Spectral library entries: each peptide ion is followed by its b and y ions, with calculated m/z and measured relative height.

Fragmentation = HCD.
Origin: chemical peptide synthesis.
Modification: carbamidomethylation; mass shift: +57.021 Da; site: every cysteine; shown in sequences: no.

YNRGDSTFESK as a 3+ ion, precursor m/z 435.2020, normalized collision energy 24
147.113 40 y1
217.611 20 b3++
234.145 290 y2
246.122 10 b4++
255.632 110 y4++
278.114 20 b2
303.635 150 b5++
306.155 70 y5++
347.151 50 b6++
349.671 20 y6++
363.187 170 y3
397.675 30 b7++
434.215 10 b3
491.236 20 b4
510.256 639 y4
513.746 160 y9++
535.731 20 b9++
570.768 999 y10++
606.263 180 b5
611.304 230 y5
693.295 130 b6
698.336 140 y6
794.343 120 b7
870.384 10 y8
941.411 20 b8

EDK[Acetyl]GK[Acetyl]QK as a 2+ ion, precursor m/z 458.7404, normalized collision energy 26
147.113 210 y1
245.077 20 b2
275.171 150 y2
336.706 380 y5++
394.219 70 y6++
415.182 50 b3
445.277 140 y3
502.298 999 y4
642.309 10 b5
672.404 120 y5
787.431 50 y6

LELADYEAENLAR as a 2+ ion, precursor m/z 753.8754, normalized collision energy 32
175.119 90 y1
243.134 999 b2
246.156 60 y2
356.218 200 b3
359.240 30 y3
427.255 30 b4
473.283 120 y4
542.282 20 b5
602.326 110 y5
673.363 320 y6
802.405 300 y7
965.469 320 y8
1080.496 430 y9
1151.533 380 y10
1264.617 220 y11
1393.659 20 y12

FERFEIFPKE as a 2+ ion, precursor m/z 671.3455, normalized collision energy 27
148.060 30 y1
276.155 60 y2
373.208 430 y3
433.219 20 b3
485.245 20 b7++
520.277 80 y4
533.290 20 y8++
533.771 30 b8++
597.811 30 y9++
633.361 20 y5
709.330 80 b5
822.414 220 b6
969.483 999 b7
1066.536 20 b8
1194.631 10 b9

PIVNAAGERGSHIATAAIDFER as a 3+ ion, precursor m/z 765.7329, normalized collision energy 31
175.119 140 y1
211.144 609 b2
310.213 150 b3
424.255 80 b4
451.230 320 y3
495.293 60 b5
526.778 20 b11++
566.257 50 y4
566.330 10 b6
595.307 370 b12++
622.325 10 y11++
651.849 120 b13++
679.341 80 y5
687.368 120 b14++
737.892 30 b15++
750.378 140 y6
752.394 20 b8
772.402 60 y14++
773.410 50 b16++
808.929 40 b17++
821.415 120 y7
836.924 20 y15++
865.434 140 y16++
900.953 300 y17++
922.463 240 y8
922.984 30 b19++
936.472 210 y18++
965.516 10 b10
993.500 999 y9
1043.027 839 y20++
1052.548 50 b11
1099.569 110 y21++
1106.584 80 y10
1189.607 50 b12
1387.696 10 y13

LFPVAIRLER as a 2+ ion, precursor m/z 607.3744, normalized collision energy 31
175.119 240 y1
261.160 140 b2
417.246 30 y3
477.298 999 y8++
550.832 180 y9++
757.468 30 y6
797.503 80 b7
856.536 30 y7
953.589 210 y8
1039.630 170 b9

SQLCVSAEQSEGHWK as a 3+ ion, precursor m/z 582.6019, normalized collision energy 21
216.098 400 b2
329.182 80 b3
333.192 20 y2
436.206 10 y7++
489.213 20 b4
527.273 20 y4
536.246 10 y9++
579.762 110 y10++
588.281 20 b5
629.297 100 y11++
656.315 10 y5
707.307 10 b13++
709.312 410 y12++
743.347 40 y6
765.854 999 y13++
871.406 20 y7
1158.517 20 y10
1257.586 10 y11

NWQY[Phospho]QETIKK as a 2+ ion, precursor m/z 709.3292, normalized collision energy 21
147.113 170 y1
275.208 390 y2
301.130 739 b2
429.188 160 b3
489.340 120 y4
559.268 340 y8++
618.382 160 y5
652.308 999 y9++
672.218 280 b4
746.441 150 y6
989.470 909 y7
1117.529 969 y8
1143.451 160 b8

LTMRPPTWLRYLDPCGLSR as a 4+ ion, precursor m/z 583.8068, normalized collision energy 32
175.119 110 y1
215.139 100 b2
262.151 50 y2
345.174 220 y6++
432.257 370 y4
502.281 50 b4
592.287 140 y5
610.982 70 y15+++
626.853 30 b10++
663.016 80 y16+++
675.353 90 y11++
689.340 579 y6
706.696 769 y17+++
708.384 30 b11++
740.379 999 y18+++
764.927 60 b12++
768.393 140 y12++
804.367 30 y7
818.917 50 y13++
822.440 659 b13++
870.966 70 b14++
915.970 170 y15++

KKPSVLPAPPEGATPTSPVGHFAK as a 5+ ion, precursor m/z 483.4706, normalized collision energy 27
129.102 110 b2++
147.113 50 y1
218.150 50 y2
251.642 20 y4++
257.197 50 b2
280.153 20 y5++
306.864 30 b9+++
327.221 140 b6++
339.215 20 b10+++
347.522 390 y10+++
365.218 70 y3
375.747 130 b7++
378.214 350 y7++
381.205 60 y11+++
382.229 30 b11+++
401.236 30 b12+++
411.266 809 b8++
421.730 150 y8++
458.598 10 b14+++
459.792 230 b9++
472.253 60 y9++
499.256 20 y15+++
502.277 30 y4
508.319 80 b10++
520.780 999 y10++
531.607 90 y16+++
540.350 140 b5
559.299 170 y5
571.304 170 y11++
572.840 70 b11++
587.637 10 y18+++
601.351 370 b12++
635.333 80 y13++
636.869 420 b13++
653.434 230 b6
658.367 70 y6
687.393 50 b14++
699.854 30 y14++
748.381 140 y15++
750.487 20 b7
755.420 410 y7
756.411 180 b23+++
796.907 40 y16++
821.524 120 b8
842.452 250 y8
943.500 150 y9
1040.552 150 y10
1141.600 10 y11

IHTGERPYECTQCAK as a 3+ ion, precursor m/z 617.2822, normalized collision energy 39
147.113 500 y1
218.150 280 y2
251.150 999 b2
352.198 50 b3
378.181 380 y3
506.239 40 y4
578.742 20 y9++
656.792 30 y10++
672.804 20 b11++
721.314 30 y11++
749.824 130 y12++
767.317 60 y6
800.348 320 y13++
896.360 40 y7
1059.423 20 y8
1156.476 80 y9

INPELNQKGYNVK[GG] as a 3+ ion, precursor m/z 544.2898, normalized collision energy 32
228.134 739 b2
261.156 999 y1
325.187 20 b3
360.224 330 y2
454.230 140 b4
474.267 100 y3
475.756 30 y7++
532.778 40 y8++
589.320 40 y9++
637.330 130 y4
653.841 30 y10++
694.352 250 y5
702.367 809 y11++
759.389 40 y12++
822.447 120 y6
950.505 70 y7
1064.548 190 y8
1177.632 170 y9
1306.675 40 y10

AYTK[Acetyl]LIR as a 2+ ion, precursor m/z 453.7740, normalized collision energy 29
175.119 160 y1
235.108 160 b2
286.200 30 y4++
288.203 130 y2
336.155 20 b3
336.724 160 y5++
401.287 270 y3
418.255 60 y6++
571.393 270 y4
672.440 999 y5
835.504 50 y6